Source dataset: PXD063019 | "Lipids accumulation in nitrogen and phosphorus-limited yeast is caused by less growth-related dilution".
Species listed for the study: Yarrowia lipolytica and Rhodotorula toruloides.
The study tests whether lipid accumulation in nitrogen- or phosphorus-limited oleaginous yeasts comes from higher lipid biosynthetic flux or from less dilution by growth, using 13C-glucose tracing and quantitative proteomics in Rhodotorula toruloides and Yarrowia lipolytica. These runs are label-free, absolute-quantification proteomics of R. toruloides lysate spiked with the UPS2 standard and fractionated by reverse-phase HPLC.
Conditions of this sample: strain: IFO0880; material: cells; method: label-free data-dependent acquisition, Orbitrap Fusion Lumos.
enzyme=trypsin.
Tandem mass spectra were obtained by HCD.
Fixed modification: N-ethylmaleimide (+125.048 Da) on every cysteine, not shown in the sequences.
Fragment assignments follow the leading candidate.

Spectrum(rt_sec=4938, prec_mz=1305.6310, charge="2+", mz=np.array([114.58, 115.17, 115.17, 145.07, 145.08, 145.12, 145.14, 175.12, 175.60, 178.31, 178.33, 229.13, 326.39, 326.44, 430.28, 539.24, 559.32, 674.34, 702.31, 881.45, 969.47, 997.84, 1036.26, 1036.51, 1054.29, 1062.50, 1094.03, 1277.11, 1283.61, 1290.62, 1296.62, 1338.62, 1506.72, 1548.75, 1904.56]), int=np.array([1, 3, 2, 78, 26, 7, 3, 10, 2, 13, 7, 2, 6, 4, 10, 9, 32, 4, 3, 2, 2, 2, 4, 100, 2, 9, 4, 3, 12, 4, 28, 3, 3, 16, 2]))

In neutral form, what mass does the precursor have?
Neutral mass = 2 × (m/z − 1.00728) = 2609.247 Da.

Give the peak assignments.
{"175.12": "y1", "430.28": "y4", "559.32": "y5", "674.34": "y6", "1338.62": "y12", "1548.75": "y14", "881.45": "y16(2+)", "1036.51": "y18(2+)", "1094.03": "y19(2+)", "539.24": "b5", "702.31": "b6", "1062.50": "b9", "1506.72": "b13", "229.13": "y2-NH3", "1296.62": "precursor-H2O(2+)"}

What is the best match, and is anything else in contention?
[-17.0265]-QAIQDYFGRPLSFTSNQDEAIAR
Match confidence: 0.99

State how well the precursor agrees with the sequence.
By calculation the m/z is 1305.6328, which means an error of -1.4 ppm.

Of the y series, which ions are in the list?
y1, y4, y5, y6, y12, y14, y16, y18 and y19.

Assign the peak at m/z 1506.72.
Peak m/z 1506.72 -> b13: the first 13 residues (QAIQDYFGRPLSF), charge 1+.